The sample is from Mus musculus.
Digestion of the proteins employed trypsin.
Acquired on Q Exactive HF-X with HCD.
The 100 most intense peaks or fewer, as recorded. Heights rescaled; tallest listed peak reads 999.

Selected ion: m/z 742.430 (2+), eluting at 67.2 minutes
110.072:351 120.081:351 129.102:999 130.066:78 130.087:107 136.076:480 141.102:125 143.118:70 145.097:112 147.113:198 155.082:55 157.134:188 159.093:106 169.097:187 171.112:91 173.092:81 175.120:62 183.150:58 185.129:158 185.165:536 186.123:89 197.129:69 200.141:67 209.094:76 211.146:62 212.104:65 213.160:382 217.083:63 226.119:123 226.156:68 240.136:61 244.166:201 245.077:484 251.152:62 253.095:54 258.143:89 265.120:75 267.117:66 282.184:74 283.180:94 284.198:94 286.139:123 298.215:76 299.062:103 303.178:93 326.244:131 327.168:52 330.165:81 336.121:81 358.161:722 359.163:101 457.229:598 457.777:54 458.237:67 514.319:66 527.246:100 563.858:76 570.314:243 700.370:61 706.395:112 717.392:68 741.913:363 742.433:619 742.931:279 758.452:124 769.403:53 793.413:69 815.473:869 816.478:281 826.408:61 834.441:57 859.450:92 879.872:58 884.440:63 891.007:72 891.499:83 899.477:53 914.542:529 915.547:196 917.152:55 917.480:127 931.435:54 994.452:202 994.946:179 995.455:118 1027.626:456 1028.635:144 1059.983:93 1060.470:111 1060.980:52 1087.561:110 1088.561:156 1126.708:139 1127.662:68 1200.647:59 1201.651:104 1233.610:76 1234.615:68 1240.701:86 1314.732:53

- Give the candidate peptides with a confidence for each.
  DEIVLVGGSTRIPK (99%)

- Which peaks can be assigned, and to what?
  129.102  y1-H2O
815.473  y8
358.161  b3
742.433  prec(2+)
457.229  b4
914.542  y9
245.077  b2
1027.626  y10
816.478  y8 M+1
742.931  prec(2+) M+1
570.314  b5
244.166  y2
147.113  y1
915.547  y9 M+1
1028.635  y10 M+1
326.244  int IVL
758.452  y7
130.087  y1-NH3
359.163  b3 M+1
1240.701  b12
330.165  a3
226.156  y2-H2O
458.237  b4 M+1
514.319  y10(2+)
217.083  a2
457.777  y9(2+)

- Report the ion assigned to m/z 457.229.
  Ion: b4. m/z: 457.229. Corresponds to the first 4 residues (DEIV), charge 1+.

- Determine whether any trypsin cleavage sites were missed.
  1 altogether: after R11.

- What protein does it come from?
  Endoplasmic reticulum chaperone BiP (Hspa5, P20029), residues 358 to 371.

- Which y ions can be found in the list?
  y1, y2, y7, y8, y9 and y10.